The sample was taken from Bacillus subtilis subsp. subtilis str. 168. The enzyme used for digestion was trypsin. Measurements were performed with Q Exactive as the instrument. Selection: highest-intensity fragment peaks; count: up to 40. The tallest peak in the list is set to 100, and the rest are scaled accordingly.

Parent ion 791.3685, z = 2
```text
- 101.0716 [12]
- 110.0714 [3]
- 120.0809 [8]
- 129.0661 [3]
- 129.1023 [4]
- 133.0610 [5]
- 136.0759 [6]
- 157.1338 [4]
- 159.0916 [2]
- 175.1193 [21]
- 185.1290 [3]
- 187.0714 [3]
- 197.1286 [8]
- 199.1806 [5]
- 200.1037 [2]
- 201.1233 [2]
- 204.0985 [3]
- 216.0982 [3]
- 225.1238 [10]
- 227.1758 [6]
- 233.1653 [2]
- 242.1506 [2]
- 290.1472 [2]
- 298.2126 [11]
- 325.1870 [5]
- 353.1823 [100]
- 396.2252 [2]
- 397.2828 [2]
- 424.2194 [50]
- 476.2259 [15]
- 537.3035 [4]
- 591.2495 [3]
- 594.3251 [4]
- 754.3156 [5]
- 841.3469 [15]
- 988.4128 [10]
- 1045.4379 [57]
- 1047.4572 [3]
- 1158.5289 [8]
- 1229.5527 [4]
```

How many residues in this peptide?
Length: 13 residues.

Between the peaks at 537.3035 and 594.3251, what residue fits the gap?
gap=57.0216; residue=glycine (G); residue mass=57.0215

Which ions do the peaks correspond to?
y1+ 175.12; y2+ 290.15; y3+ 476.23; y4+ 591.25; y5+ 754.32; y6+ 841.35; y7+ 988.41; y8+ 1045.44; y9+ 1158.53; y10+ 1229.55; b2+ 225.12; b3+ 353.18; b4+ 424.22; b5+ 537.30; b6+ 594.33; a2+ 197.13; a3+ 325.19; a4+ 396.23; int(AL-CO) 157.13; int(AL) 185.13; int(QA) 200.10; int(IQ) 242.15; imm(Q) 101.07; imm(F) 120.08; imm(Y) 136.08; imm(W) 159.09

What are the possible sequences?
(pyro)-QIQALGFSYDWDR
Posterior probability: 0.99

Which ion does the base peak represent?
mz=353.1823; ion=b3+; description=the first 3 residues (QIQ), charge 1+

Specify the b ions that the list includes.
b2, b3, b4, b5 and b6.

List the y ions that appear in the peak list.
y1, y2, y3, y4, y5, y6, y7, y8, y9 and y10.

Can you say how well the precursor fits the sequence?
Computed m/z 791.3703, giving -2.2 ppm error.